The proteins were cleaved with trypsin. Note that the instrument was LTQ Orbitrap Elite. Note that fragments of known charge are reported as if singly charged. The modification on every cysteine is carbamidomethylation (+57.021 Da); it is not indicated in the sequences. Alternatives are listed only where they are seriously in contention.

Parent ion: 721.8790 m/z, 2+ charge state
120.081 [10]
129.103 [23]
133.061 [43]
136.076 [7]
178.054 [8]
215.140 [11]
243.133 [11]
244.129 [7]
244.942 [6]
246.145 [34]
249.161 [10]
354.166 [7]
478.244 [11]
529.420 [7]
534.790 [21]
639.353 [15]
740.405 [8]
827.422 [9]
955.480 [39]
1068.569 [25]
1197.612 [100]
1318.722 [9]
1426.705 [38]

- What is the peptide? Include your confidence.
  KPANDITSQLEIN
Conf.: 99%

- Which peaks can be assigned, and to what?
    133.061 y1
  215.140 int IT
  243.133 int LE
  246.145 y2
  478.244 b9++
  534.790 b10++
  639.353 b6
  740.405 b7
  827.422 b8
  955.480 b9
  1068.569 b10
  1197.612 b11

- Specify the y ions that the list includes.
  y1 and y2.

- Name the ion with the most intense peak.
  The ion b11 gives the peak at m/z 1197.612; it corresponds to the first 11 residues (KPANDITSQLE), charge 1+.

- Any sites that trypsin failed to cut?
  No missed cleavages.

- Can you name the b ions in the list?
  b6, b7, b8, b9, b10 and b11.